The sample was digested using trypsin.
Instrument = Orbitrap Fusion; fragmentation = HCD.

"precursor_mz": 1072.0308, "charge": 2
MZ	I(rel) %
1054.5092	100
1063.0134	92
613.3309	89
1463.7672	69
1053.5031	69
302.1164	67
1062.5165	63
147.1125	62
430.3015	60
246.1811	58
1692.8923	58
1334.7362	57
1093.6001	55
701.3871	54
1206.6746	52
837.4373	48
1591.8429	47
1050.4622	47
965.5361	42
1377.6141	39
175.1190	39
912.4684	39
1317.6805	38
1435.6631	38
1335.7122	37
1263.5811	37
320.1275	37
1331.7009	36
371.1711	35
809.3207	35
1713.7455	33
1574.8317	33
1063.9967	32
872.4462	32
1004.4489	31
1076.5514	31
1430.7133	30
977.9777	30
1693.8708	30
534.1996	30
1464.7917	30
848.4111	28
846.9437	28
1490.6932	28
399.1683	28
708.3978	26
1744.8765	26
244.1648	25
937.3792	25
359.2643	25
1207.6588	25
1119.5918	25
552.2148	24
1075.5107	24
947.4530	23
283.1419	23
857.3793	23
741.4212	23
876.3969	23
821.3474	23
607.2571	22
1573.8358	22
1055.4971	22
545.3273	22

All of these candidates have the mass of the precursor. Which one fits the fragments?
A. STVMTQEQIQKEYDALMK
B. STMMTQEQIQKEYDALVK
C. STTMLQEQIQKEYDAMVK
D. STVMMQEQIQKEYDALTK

B
Tally of matched b and y ions: 2 for A, 25 for B, 4 for C and 2 for D.

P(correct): 99%
Peak assignments:
m/z 147.1125: y1
m/z 246.1811: y2
m/z 359.2643: y3
m/z 430.3015: y4
m/z 545.3273: y5
m/z 708.3978: y6
m/z 837.4373: y7
m/z 965.5361: y8
m/z 1093.6001: y9
m/z 1206.6746: y10
m/z 1334.7362: y11
m/z 1463.7672: y12
m/z 1591.8429: y13
m/z 1692.8923: y14
m/z 846.9437: y14++
m/z 912.4684: y15++
m/z 977.9777: y16++
m/z 320.1275: b3
m/z 552.2148: b5
m/z 809.3207: b7
m/z 937.3792: b8
m/z 1050.4622: b9
m/z 1435.6631: b12
m/z 1713.7455: b14
m/z 857.3793: b14++
m/z 1076.5514: y9-NH3
m/z 1573.8358: y13-H2O
m/z 1574.8317: y13-NH3
m/z 302.1164: b3-H2O
m/z 534.1996: b5-H2O
m/z 1063.0134: prec-H2O++